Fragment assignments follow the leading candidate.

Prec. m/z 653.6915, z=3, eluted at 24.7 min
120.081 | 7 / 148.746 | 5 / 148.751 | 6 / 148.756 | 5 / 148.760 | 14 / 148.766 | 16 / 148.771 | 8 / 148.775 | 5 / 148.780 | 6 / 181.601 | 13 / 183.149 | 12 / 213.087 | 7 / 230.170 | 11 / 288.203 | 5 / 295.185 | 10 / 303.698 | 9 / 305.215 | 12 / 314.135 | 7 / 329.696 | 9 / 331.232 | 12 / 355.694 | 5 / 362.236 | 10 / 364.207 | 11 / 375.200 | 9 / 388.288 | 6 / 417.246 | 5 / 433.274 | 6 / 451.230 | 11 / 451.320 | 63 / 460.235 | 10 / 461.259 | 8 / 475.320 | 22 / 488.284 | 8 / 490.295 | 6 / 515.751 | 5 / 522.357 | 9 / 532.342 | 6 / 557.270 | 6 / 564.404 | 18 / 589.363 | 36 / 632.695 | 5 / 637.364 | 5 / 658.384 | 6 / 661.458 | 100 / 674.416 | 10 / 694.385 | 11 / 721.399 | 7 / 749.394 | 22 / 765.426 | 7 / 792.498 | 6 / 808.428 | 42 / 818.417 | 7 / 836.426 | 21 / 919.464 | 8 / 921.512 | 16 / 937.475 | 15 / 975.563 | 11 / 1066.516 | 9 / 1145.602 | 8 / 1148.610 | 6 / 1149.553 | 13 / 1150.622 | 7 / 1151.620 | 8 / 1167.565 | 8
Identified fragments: 451.320 [y1], 564.404 [y2], 661.458 [y3], 331.232 [y3²⁺], 792.498 [y4], 362.236 [b1], 475.320 [b2], 589.363 [b3], 749.394 [b4], 836.426 [b5], 937.475 [b6], 1066.516 [b7], 1167.565 [b8], 818.417 [b5-H2O], 919.464 [b6-H2O], 1149.553 [b8-H2O], 721.399 [a4], 808.428 [a5], 305.215 [tag ion]
ID: [TMTpro]-GLNC[Carbamidomethyl]STETMPIK[TMTpro]
Assignment confidence: 0.99
Mods: a TMTpro tag on the N-terminus, carbamidomethylation on C4 and a TMTpro tag on K12
Elemental formula: C71[13C]14H145N17[15N]4O26S2
Precursor mass error: +3.3 ppm
Matched intensity: 54%
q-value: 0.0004
Protein: Eukaryotic translation initiation factor 2 subunit 1 (Eif2s1, Q6ZWX6)
Taxon: Mus musculus
Order not fixed by the main ion series: none

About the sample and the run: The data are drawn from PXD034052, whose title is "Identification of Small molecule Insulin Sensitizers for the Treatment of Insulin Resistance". The sample was obtained from Mus musculus. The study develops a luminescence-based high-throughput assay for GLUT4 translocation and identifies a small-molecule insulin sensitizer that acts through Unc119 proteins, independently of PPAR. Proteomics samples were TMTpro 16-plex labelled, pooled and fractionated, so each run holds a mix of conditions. Recorded for this sample: multiplex: pooled TMTpro-16plex channels of mixed experimental conditions. Proteolysis: trypsin. The mass spectrometer used was Orbitrap Eclipse, with HCD as the fragmentation method.